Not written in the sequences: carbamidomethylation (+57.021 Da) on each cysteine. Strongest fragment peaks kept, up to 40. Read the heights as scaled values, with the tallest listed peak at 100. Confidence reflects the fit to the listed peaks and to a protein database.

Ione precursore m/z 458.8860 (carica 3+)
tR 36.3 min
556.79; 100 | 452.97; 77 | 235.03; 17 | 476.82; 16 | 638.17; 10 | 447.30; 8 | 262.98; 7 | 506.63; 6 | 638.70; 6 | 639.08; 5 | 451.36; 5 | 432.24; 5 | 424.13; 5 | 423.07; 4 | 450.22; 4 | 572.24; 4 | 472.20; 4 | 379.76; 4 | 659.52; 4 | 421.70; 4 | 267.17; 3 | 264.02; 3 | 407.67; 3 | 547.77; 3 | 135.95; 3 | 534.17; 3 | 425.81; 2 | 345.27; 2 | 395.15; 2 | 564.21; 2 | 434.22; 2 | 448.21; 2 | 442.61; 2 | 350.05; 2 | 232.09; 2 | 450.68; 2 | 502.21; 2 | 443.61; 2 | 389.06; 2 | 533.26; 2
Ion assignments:
| m/z | ion |
|---|---|
| 345.27 | y3 +IGR |
| 432.24 | y4 +S |
| 379.76 | y8++ |
| 476.82 | y10++ +GH |
| 556.79 | y11++ +C |
| 638.17 | y12++ +Y |
| 262.98 | b2 +VY |
| 423.07 | b3 +C |
| 421.70 | b8++ |
| 472.20 | b9++ +T |
| 572.24 | b11++ +SI |
| 235.03 | a2 |
| 395.15 | a3 |
| 452.97 | prec-H2O+++ |
| 135.95 | Y immonium |
Call: VYCGHGPATSIGR
Probability correct: 99%
Next best: nothing close
Theoretical neutral mass: 1373.6510 Da | Explained intensity: 77% | Backbone bonds with an ion: 8 of 12 | Protein's organism: Desulfococcus multivorans | Order taken from the database: G4-H5, G6-A8, G12-R13

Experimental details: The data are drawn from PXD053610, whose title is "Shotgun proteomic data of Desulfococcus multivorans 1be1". Organism: Desulfococcus multivorans DSM 2059. Recorded for this sample: strain: 1be1 (DSM 2059); material: cells; extract: whole-cell lysate, tryptic digest (soluble proteins, shotgun). Digestion protease: trypsin. MS instrument: Bruker Daltonics amaZon series. Fragment masses are of low resolution, good to about 0.5 m/z.